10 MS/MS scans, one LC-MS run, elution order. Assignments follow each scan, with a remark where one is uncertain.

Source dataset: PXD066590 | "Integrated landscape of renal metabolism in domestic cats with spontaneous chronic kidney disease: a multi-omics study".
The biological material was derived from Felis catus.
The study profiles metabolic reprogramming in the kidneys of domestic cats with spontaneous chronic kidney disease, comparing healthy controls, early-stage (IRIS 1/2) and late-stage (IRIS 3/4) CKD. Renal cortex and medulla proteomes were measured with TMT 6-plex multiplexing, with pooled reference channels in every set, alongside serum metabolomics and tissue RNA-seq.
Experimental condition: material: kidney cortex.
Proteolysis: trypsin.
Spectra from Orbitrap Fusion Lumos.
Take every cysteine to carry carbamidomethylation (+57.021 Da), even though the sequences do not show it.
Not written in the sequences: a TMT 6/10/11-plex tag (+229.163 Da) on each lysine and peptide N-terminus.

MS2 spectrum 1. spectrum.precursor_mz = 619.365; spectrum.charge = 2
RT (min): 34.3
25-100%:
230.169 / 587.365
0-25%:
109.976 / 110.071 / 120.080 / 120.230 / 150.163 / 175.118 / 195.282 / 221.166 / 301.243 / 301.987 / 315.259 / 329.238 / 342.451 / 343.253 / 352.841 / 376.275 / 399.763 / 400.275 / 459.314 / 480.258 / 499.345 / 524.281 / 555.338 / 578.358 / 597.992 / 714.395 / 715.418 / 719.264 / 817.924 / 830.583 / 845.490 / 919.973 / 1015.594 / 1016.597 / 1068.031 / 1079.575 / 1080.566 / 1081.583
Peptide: VAVTDM[Oxidation]K (probable)
Chemical formula: C48[13C]8H98N10[15N]2O16S
Intensity explained: 57%
Bonds covered: 5 of 6
Organism: Felis catus
Observed mass: 1236.715 Da
Assignments:
ion	m/z
parent-CH4SO++	587.37
cleaved tag	230.17
y1	376.28
a1	301.24
y2-CH4SO	459.31
b1	329.24
b5	715.42
y6-CH4SO	845.49
b3	499.35
b2	400.28

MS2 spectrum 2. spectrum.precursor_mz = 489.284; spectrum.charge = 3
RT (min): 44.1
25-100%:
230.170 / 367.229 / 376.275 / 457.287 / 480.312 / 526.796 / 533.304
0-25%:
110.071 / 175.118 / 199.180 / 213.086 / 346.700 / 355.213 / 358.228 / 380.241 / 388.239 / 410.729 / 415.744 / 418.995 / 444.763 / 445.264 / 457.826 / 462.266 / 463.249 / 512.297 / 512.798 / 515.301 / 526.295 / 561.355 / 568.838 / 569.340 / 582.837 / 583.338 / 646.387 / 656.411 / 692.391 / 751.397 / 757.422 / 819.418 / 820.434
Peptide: HLPDQLASVTR (confident)
Chemical formula: C61[13C]4H109N18[15N]O19
Intensity explained: 34%
Bonds covered: 7 of 10
Observed mass: 1464.830 Da
Assignments:
ion	m/z
b2	480.31
y5	533.30
cleaved tag	230.17
b1	367.23
y1	175.12
y4	462.27
y6	646.39
b5++	410.73
b4	692.39
b4++	346.70
y7-NH3	757.42
H immonium	110.07

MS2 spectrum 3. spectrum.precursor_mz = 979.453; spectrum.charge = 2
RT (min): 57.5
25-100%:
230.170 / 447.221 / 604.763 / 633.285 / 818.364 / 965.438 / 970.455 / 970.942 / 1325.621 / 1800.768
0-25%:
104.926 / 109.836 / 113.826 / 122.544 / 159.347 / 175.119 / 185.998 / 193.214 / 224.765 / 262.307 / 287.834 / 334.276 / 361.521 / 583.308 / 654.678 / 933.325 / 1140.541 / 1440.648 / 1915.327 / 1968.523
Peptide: GCADGQFNEQNFVSR (probable)
Chemical formula: C79[13C]4H125N24[15N]O28S
Intensity explained: 57%
Bonds covered: 6 of 14
Organism: Felis catus
Observed mass: 1956.891 Da
Assignments:
ion	m/z
y11	1325.62
b4	633.29
b6	818.36
parent-NH3++	970.94
cleaved tag	230.17
b2	447.22
b7	965.44
parent-H2O++	970.46
y9	1140.54
y12	1440.65
y1	175.12

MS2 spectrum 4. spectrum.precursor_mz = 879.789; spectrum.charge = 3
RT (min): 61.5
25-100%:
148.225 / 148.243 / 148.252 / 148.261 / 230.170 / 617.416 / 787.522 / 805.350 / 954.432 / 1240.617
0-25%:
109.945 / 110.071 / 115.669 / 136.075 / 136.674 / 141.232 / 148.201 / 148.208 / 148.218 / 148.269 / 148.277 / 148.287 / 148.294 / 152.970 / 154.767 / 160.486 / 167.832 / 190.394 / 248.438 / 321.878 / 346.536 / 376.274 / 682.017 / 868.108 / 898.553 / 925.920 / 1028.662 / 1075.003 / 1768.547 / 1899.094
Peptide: TQSEREEACSSDLQGIQLK (probable)
Chemical formula: C103[13C]8H187N29[15N]2O40S
Intensity explained: 39%
Bonds covered: 6 of 18
Organism: Felis catus
Observed mass: 2636.345 Da
Assignments:
ion	m/z
b12++	805.35
b15++	954.43
y5	787.52
cleaved tag	230.17
y3	617.42
b14++	925.92
y6-NH3	898.55
y1	376.27
y7	1028.66
b17++	1075.00

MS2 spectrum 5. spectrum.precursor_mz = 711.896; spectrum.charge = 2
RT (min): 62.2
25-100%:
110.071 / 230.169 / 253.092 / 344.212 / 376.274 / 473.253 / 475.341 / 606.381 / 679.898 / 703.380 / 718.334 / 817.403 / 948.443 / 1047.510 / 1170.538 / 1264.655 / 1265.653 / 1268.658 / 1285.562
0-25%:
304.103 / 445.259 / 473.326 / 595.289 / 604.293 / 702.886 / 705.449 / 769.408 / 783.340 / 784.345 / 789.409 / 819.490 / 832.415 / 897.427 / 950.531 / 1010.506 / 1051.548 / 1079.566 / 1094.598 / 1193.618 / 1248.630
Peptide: NEMNVMVK (confident)
Chemical formula: C55[13C]8H109N13[15N]2O17S2
Intensity explained: 57%
Bonds covered: 7 of 7
Organism: Felis catus
Observed mass: 1421.777 Da
Assignments:
ion	m/z
cleaved tag	230.17
y1	376.27
b6	948.44
b5	817.40
parent-NH3++	703.38
b4	718.33
y3	606.38
b2	473.25
b7	1047.51
y2	475.34
b1	344.21
y6	950.53
b3	604.29
y5	819.49
a5	789.41
a2	445.26
y4	705.45
parent-H2O++	702.89
y7	1079.57

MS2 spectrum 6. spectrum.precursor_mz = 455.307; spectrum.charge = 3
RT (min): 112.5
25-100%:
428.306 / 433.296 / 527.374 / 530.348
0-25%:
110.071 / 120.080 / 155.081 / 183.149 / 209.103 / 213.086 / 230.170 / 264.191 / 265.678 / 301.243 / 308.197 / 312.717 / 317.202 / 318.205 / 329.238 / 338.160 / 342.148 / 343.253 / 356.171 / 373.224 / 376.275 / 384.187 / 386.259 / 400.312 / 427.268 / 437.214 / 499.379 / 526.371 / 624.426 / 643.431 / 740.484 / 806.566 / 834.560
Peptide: VVVPPLPGK (confident)
Chemical formula: C60[13C]8H116N12[15N]2O14
Intensity explained: 89%
Bonds covered: 8 of 8
Organism: Felis catus
Observed mass: 1362.899 Da
Assignments:
ion	m/z
b3	527.37
y3	530.35
y2	433.30
b2	428.31
y3++	265.68
y1	376.28
cleaved tag	230.17
b1	329.24
a3	499.38
a1	301.24
y4	643.43
b4	624.43
b6	834.56
a6	806.57
y5	740.48
a2	400.31
int PPL	308.20
int PG	155.08

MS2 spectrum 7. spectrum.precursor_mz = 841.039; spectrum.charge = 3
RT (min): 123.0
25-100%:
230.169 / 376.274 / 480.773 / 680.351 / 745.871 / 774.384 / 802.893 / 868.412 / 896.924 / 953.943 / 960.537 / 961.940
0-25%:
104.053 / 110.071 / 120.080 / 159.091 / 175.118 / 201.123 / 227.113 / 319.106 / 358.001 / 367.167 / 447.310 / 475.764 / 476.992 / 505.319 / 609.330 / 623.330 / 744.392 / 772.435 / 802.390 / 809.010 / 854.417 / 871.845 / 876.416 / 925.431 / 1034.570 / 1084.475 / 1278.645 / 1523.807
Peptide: EEKDPGMGGMGGMGGGM[Oxidation]GGGMF (likely) or EEKDPGMGGMGGMGGGMGGGM[Oxidation]F (unlikely)
These differ only in where the modification sits.
Organism: Felis catus
Observed mass: 2520.095 Da
Assignments, assuming the first:
ion	m/z
b12++	802.89
b4++	480.77
b16++	953.94
b4	960.54
cleaved tag	230.17
b9++	680.35
b10++	745.87
b11++	774.38
b13++	868.41
b14++	896.92
F immonium	120.08
b15++	925.43
b7++	623.33
M immonium	104.05
b19++	1084.48
int GGGM[Oxidation]	319.11

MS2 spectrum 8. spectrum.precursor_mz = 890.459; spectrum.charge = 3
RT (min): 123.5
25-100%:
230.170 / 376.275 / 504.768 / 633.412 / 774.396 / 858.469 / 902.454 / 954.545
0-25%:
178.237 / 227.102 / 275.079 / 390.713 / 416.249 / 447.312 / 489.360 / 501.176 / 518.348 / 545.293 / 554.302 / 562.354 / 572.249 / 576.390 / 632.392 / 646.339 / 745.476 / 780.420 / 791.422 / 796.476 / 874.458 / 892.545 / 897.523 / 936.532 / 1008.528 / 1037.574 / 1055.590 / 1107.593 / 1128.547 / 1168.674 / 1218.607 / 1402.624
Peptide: WETQQPECGGVLTGTYGSIK (confident)
Chemical formula: C112[13C]8H187N27[15N]2O37S
Intensity explained: 68%
Bonds covered: 16 of 19
Organism: Felis catus
Observed mass: 2668.355 Da
Assignments:
ion	m/z
b5	902.45
y1	376.28
y4	633.41
cleaved tag	230.17
b4	774.40
y7	954.55
y5	796.48
y3	576.39
a5	874.46
int PECGG	501.18
b7	1128.55
y9	1168.67
y8	1055.59
b3	646.34
y2	489.36
b2	545.29
int PE	227.10
b10	1402.62
y6	897.52
y8-H2O	1037.57
b1	416.25
int CGG	275.08
y7-H2O	936.53

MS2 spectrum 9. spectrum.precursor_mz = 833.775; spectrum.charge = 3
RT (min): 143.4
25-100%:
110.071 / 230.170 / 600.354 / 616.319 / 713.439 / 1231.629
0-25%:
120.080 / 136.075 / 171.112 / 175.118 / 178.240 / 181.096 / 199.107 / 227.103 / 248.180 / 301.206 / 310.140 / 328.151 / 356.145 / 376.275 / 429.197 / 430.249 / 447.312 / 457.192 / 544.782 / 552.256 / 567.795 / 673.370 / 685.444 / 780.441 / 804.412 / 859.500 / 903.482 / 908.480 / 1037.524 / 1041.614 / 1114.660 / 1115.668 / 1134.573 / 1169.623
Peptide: AELGIPTEEVPPEEINYLTR (confident)
Chemical formula: C109[13C]4H180N25[15N]O37
Intensity explained: 74%
Bonds covered: 10 of 19
Observed mass: 2498.303 Da
Assignments:
ion	m/z
b5	713.44
b4	600.35
y10	1231.63
y10++	616.32
cleaved tag	230.17
y9	1134.57
int PTEE	457.19
a5	685.44
y8	1037.52
b9	1169.62
y7	908.48
int PTE	328.15
y9++	567.80
int PTE-H2O	310.14
b2	430.25
int PT	199.11
int PT-H2O	181.10
Y immonium	136.08
y1	175.12
int PE	227.10
int LG	171.11
b1	301.21
int PEE	356.15

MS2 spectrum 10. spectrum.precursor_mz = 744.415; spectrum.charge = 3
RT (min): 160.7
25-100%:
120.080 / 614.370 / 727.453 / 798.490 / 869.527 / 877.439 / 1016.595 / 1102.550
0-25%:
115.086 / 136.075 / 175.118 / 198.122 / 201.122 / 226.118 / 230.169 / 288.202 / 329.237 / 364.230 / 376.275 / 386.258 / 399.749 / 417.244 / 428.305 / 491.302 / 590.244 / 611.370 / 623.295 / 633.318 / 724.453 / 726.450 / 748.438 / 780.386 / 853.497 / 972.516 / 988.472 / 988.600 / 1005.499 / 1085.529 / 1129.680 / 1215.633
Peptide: VVGELAAFLPQPFTDEIR (confident)
Chemical formula: C101[13C]4H164N23[15N]O29
Intensity explained: 85%
Bonds covered: 15 of 17
Organism: Felis catus
Observed mass: 2230.223 Da
Assignments:
ion	m/z
y9	1102.55
b7	869.53
y7	877.44
b6	798.49
F immonium	120.08
b5	727.45
b4	614.37
b8	1016.60
int PQ	226.12
y3	417.24
y2	288.20
a8	988.60
y10	1215.63
y1	175.12
b9	1129.68
b1	329.24
cleaved tag	230.17
b2	428.31
y5	633.32
int PQ-CO	198.12
y8	1005.50
y9-NH3	1085.53
y8-NH3	988.47
y6	780.39
int PFTDE	590.24